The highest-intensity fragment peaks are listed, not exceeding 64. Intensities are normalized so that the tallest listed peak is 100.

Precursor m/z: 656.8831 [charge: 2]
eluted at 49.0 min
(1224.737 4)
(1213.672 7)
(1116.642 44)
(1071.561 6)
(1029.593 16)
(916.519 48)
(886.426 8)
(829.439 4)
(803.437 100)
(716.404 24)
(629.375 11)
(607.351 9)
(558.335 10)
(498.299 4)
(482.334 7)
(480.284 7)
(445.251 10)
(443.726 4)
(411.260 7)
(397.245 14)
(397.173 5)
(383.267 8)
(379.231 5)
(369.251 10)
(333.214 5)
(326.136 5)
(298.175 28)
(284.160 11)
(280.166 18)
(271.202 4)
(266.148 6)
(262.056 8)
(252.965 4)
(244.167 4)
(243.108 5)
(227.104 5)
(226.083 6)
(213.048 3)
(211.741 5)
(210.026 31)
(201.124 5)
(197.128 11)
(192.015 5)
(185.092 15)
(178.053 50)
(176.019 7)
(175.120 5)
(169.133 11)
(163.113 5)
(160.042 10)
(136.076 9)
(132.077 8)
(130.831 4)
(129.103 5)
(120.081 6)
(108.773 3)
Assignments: [(175.12, "y1"), (445.25, "y4"), (558.34, "y5"), (629.38, "y6"), (716.40, "y7"), (803.44, "y8"), (916.52, "y9"), (1116.64, "y11"), (607.35, "y12++"), (197.13, "b2"), (284.16, "b3"), (397.25, "b4"), (266.15, "b3-H2O"), (379.23, "b4-H2O"), (169.13, "a2"), (369.25, "a4"), (185.09, "internal PS"), (201.12, "internal SL"), (280.17, "internal PSL-H2O"), (298.18, "internal PSL"), (411.26, "internal PSLI")]
Plausible peptides:
1) VPSLISSAIAQAR | 99%
Formula: C57H101N17O18; Calculated mass: 1311.7510 Da; Precursor mass error: +0.5 ppm; Bond coverage: 10 of 12; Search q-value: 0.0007; Neutral mass: 1311.752 Da

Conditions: Digestion protease: trypsin. Spectra from Q Exactive, fragmentation method HCD.